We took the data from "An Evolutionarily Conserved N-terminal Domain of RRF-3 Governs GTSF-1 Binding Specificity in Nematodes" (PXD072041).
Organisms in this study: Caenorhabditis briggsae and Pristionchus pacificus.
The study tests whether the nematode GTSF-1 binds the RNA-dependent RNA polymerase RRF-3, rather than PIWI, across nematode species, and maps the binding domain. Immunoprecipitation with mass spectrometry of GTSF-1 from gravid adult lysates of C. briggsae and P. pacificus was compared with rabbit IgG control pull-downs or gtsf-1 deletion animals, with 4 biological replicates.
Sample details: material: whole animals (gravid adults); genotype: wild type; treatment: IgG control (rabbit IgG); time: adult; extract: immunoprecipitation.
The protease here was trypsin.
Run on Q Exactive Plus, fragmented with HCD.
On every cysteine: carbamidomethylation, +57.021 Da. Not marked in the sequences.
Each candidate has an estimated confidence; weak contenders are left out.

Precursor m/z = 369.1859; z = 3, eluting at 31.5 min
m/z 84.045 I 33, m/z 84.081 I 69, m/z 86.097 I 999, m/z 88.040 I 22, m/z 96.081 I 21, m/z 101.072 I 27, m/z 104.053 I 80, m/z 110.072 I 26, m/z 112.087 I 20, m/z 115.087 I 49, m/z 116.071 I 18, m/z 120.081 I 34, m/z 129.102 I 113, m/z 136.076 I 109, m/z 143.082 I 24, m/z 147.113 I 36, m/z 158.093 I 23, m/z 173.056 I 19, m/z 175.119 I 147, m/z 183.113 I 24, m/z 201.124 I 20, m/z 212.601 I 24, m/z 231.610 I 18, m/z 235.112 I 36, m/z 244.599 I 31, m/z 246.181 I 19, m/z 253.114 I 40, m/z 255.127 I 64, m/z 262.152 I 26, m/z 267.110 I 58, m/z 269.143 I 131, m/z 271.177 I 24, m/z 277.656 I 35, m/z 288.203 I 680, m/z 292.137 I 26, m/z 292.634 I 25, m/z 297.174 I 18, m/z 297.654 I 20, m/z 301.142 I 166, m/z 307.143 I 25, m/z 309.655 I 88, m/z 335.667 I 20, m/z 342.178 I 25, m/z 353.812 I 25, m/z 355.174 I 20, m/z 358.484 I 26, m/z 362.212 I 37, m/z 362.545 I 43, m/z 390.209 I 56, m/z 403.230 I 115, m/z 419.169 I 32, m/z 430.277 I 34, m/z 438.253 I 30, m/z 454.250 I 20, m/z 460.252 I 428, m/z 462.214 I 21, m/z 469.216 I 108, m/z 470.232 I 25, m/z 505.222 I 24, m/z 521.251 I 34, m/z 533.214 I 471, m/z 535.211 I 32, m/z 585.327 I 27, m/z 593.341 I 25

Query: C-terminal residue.
R, that is, arginine.

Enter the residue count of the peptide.
The peptide is 9 residues long.

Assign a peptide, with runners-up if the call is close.
M[Oxidation]RDNIGDLR
Conf.: secure

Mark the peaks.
{"Imm-L/I": 86.10, "y(2)": 288.20, "b(4)": 533.21, "y(4)": 460.25, "y(1)": 175.12, "y(3)": 403.23, "b(4)-CH4SO": 469.22, "Imm-M": 104.05, "b(4)++": 267.11, "b(3)": 419.17, "a(4)": 505.22, "y(2)-NH3": 271.18, "y(1)-NH3": 158.09, "Imm-D": 88.04, "Imm-R-NH3": 112.09, "b(3)-CH4SO": 355.17, "GD internal": 173.06}

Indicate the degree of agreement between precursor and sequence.
Error +1.2 ppm vs. calculated m/z 369.1855.

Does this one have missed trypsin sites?
The sequence shows 1: after R2.